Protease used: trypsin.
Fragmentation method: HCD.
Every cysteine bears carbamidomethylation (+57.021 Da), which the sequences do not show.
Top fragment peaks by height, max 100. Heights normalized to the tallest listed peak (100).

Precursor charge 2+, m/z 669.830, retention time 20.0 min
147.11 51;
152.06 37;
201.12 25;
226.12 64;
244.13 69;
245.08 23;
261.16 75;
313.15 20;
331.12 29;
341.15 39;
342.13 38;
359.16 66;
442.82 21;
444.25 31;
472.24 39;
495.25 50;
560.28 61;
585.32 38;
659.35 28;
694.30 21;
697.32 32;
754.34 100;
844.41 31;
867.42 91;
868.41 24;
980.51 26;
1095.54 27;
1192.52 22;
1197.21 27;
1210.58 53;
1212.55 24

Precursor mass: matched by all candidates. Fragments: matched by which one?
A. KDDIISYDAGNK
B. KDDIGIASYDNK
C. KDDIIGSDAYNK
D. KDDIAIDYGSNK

KDDIIGSDAYNK, choice C.

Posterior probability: 99%
Fragment assignments: 147.11 -> y1; 226.12 -> b2-H2O; 244.13 -> b2; 261.16 -> y2; 331.12 -> internal GSDA; 341.15 -> b3-H2O; 342.13 -> b3-NH3; 359.16 -> b3; 444.25 -> a4; 472.24 -> b4; 495.25 -> y4; 585.32 -> b5; 697.32 -> y6; 754.34 -> y7; 844.41 -> b8; 867.42 -> y8; 980.51 -> y9; 1095.54 -> y10; 1210.58 -> y11